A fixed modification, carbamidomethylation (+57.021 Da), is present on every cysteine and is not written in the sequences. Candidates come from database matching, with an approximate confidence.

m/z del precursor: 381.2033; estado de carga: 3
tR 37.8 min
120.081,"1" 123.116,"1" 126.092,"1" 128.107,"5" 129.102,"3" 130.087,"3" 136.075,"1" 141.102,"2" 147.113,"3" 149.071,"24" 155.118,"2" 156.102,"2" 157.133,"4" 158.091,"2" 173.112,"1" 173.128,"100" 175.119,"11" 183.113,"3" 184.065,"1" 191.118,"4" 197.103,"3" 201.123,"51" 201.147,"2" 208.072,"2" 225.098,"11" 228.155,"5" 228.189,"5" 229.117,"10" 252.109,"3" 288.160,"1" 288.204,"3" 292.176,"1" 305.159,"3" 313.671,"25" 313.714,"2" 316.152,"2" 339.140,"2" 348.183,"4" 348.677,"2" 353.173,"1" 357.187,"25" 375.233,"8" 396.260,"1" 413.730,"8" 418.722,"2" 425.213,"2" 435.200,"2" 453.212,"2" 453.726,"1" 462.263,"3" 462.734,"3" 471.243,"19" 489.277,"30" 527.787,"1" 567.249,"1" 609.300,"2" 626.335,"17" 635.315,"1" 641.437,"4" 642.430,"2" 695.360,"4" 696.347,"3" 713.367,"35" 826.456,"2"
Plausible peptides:
1. SLDLSHNSLR - high
Molecular formula: C47H80N16O17 | Monoisotopic mass: 1140.5887 Da | Intensity explained: 80% | Bonds covered: 9 of 9 | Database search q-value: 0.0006 | Protein match: Monocyte differentiation antigen CD14 (CD14, P08571) | Position in protein: 253-262 | Organism: Homo sapiens | Measured neutral mass: 1140.588 Da | Order not fixed by the main ion series: none
What each peak is: 175.119 is y1+, 288.204 is y2+, 375.233 is y3+, 489.277 is y4+, 626.335 is y5+, 313.671 is y5++, 713.367 is y6+, 357.187 is y6++, 826.456 is y7+, 413.730 is y7++, 471.243 is y8++, 527.787 is y9++, 201.123 is b2+, 316.152 is b3+, 158.091 is y1-NH3+, 305.159 is y5-NH3++, 695.360 is y6-H2O+, 696.347 is y6-NH3+, 348.183 is y6-H2O++, 348.677 is y6-NH3++, 462.734 is y8-NH3++, 183.113 is b2-H2O+, 635.315 is b6-H2O+, 173.128 is a2+, 197.103 is internal SH-CO, 225.098 is internal SH, 229.117 is internal LD, 252.109 is internal HN, 339.140 is internal SHN, 453.212 is internal DLSH

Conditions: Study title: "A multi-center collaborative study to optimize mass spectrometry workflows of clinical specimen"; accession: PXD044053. Taxonomy: Homo sapiens. The digest was prepared with trypsin. Peptides were fragmented with HCD.